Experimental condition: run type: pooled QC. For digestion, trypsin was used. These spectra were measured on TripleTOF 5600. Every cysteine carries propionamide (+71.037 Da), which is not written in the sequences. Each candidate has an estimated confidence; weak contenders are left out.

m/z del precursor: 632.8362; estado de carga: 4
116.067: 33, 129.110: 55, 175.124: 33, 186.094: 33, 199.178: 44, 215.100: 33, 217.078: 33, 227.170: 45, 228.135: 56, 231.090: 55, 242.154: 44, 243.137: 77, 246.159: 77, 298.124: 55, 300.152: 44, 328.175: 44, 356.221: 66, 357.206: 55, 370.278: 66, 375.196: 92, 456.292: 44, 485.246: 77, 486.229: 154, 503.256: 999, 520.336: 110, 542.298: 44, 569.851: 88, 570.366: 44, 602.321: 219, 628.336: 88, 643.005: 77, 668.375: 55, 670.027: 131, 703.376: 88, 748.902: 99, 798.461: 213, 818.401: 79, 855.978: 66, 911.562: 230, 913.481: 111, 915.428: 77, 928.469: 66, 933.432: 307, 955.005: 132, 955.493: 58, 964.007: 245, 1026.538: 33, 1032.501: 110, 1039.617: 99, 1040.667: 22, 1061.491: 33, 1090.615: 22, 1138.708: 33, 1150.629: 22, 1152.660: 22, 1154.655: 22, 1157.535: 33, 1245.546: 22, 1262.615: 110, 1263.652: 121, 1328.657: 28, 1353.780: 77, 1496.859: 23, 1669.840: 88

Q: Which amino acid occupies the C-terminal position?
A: The residue is arginine (R).

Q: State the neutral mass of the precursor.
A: 2527.316 Da = 4 × (m/z − 1.00728).

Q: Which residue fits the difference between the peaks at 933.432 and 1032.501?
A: The observed gap, 99.069, agrees with the residue mass of valine (V), 99.068.

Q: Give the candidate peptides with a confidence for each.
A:
#1 KKLEADLIQIQSEVDDTVQEAR: confident, 99%

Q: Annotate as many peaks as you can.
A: y2 (246.159), y3 (375.196), y4 (503.256), y5 (602.321), y6 (703.376), y7 (818.401), y8 (933.432), y9 (1032.501), b3 (370.278), b5 (570.366), b7 (798.461), b8 (911.562), b9 (1039.617), b13 (1496.859), b15++ (855.978), b16++ (913.481), b17++ (964.007), b17+++ (643.005), y4-H2O (485.246), y4-NH3 (486.229), y8-H2O (915.428), b17-H2O++ (955.005), b17-NH3++ (955.493), parent-H2O++++ (628.336), int. VQ (228.135), int. LE (243.137)

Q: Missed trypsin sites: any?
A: 2 (after K1 and K2).